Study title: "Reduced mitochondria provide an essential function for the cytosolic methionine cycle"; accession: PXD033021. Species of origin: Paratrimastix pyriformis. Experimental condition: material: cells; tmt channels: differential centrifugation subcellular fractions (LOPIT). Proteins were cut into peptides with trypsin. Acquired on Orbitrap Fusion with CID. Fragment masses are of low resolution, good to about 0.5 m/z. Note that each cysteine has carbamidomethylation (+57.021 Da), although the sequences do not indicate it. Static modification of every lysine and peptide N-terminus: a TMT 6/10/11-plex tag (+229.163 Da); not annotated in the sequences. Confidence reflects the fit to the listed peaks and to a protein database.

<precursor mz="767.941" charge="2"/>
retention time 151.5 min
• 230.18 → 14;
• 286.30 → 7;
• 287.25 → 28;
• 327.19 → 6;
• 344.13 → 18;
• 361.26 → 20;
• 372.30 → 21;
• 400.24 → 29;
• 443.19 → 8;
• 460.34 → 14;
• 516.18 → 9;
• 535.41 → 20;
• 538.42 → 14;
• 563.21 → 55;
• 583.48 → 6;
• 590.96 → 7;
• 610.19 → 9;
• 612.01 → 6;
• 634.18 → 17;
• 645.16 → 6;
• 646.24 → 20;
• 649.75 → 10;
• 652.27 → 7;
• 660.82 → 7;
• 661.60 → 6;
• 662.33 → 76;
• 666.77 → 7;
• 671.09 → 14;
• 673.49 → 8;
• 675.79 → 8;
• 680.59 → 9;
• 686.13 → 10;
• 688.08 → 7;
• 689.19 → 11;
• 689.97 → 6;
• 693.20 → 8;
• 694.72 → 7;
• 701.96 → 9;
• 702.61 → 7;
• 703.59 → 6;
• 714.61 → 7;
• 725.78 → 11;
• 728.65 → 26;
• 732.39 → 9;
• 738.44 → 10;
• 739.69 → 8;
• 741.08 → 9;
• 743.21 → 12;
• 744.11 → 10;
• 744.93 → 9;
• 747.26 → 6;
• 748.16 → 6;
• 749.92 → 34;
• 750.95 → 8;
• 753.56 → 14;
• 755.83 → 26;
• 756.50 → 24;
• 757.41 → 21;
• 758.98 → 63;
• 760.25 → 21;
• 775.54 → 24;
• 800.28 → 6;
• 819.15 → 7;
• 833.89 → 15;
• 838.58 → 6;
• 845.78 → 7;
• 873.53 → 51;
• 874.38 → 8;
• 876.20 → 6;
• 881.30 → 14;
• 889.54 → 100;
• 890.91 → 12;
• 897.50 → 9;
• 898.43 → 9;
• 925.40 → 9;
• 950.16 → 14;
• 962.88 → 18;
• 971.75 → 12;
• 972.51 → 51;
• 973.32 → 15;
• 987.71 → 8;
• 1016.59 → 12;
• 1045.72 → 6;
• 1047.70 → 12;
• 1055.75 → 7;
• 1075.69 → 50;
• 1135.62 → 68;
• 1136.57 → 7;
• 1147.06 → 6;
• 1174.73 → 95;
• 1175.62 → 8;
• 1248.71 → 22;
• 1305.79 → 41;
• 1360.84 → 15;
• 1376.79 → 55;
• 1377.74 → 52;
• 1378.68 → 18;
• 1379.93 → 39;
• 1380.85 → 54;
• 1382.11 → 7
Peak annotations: [(287.25, "b1"), (361.26, "y2"), (372.30, "a2"), (400.24, "b2"), (460.34, "y3"), (535.41, "a3"), (563.21, "b3"), (646.24, "y4"), (662.33, "b4"), (758.98, "precursor-H2O++"), (775.54, "b5"), (873.53, "y6"), (874.38, "y6 isotope"), (889.54, "b6"), (972.51, "y7"), (973.32, "y7 isotope"), (1075.69, "b7"), (1135.62, "y8"), (1136.57, "y8 isotope"), (1174.73, "b8"), (1175.62, "b8 isotope"), (1248.71, "y9"), (1360.84, "b9")]
Call: GLYVLNWVWR - confident
Modified residues: only the fixed ones | Elemental formula: C73[13C]4H112N17[15N]O15 | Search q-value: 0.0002 | Protein's organism: Paratrimastix pyriformis | Observed mass: 1533.867 Da | Residues whose order the peaks leave open: none